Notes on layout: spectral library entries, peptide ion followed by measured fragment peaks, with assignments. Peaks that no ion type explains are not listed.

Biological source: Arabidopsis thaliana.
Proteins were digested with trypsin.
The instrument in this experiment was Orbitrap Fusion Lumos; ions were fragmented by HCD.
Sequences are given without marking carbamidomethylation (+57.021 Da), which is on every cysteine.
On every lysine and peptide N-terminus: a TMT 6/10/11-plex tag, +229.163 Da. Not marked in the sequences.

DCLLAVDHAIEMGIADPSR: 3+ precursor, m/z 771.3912
• 1159.576  0.17 y11
• 1088.541  0.23 y10
• 1016.528  0.78 b7
• 975.457  0.19 y9
• 957.447  0.03 y9-H2O
• 901.502  0.17 b6
• 846.416  0.14 y8
• 802.433  0.37 b5
• 799.399  0.04 b12 2+
• 733.880  0.11 b11 2+
• 731.396  0.24 b4
• 715.374  0.09 y7
• 703.399  0.03 a4
• 669.357  0.06 b10 2+
• 618.312  0.19 b3
• 612.816  0.27 b9 2+
• 603.811  0.03 b9-H2O 2+
• 590.317  0.06 a3
• 577.298  0.36 b8 2+
• 545.268  0.02 y5
• 505.228  0.08 b2
• 477.234  0.03 a2
• 359.204  1.00 y3
• 345.197  0.05 b1
• 342.177  0.08 y3-NH3
• 341.194  0.05 y3-H2O
• 324.130  0.05 int(DHA)
• 286.140  0.03 int(AVD)
• 253.093  0.08 int(DH)
• 230.170  0.09 cleaved tag
• 225.098  0.08 int(DH-CO)
• 209.103  0.05 int(HA)
• 185.092  0.03 int(PS)
• 181.108  0.03 int(HA-CO)
• 175.119  0.17 y1
• 110.071  0.50 imm. H
Posterior probability: 0.99

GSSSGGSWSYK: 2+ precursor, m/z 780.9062
• 1274.620  0.12 y10
• 1185.539  0.12 b10
• 1100.554  0.16 y8
• 1022.472  0.24 b9
• 1013.521  0.13 y7
• 994.481  0.07 a9
• 935.446  0.24 b8
• 907.450  0.14 a8
• 812.449  0.15 y4
• 771.899  0.31 parent-H2O 2+
• 749.364  0.16 b7
• 721.368  0.10 a7
• 626.372  0.20 y3
• 548.290  0.09 b4
• 539.340  0.20 y2
• 461.257  0.12 b3
• 433.261  0.06 a3
• 376.276  0.57 y1
• 374.223  0.09 b2
• 287.192  0.10 b1
• 230.170  1.00 cleaved tag
• 136.075  0.07 imm. Y
Posterior probability: 0.99

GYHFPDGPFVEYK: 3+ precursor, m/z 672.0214
• 1280.673  0.08 y9
• 1183.621  0.09 y8
• 1068.593  0.20 y7
• 1011.572  0.14 y6
• 1003.486  0.13 b7
• 946.465  0.10 b6
• 928.458  0.09 b6-H2O
• 914.519  0.18 y5
• 767.451  0.46 y4
• 734.383  0.61 b4
• 706.389  0.26 a4
• 668.383  0.85 y3
• 650.370  0.13 y3-H2O
• 624.307  0.18 b9 2+
• 587.315  1.00 b3
• 559.321  0.23 a3
• 550.773  0.20 b8 2+
• 539.340  0.57 y2
• 502.246  0.24 b7 2+
• 473.736  0.17 b6 2+
• 450.256  0.30 b2
• 376.277  0.60 y1
• 367.695  0.14 b4 2+
• 367.162  0.08 int(PDGP)
• 294.161  0.25 b3 2+
• 270.109  0.16 int(PDG)
• 245.129  0.11 int(FP)
• 230.170  0.36 cleaved tag
• 217.134  0.13 int(FP-CO)
• 213.087  0.08 int(PD)
• 136.076  0.09 imm. Y
• 120.081  0.55 imm. F
• 110.071  0.14 imm. H
Posterior probability: 0.99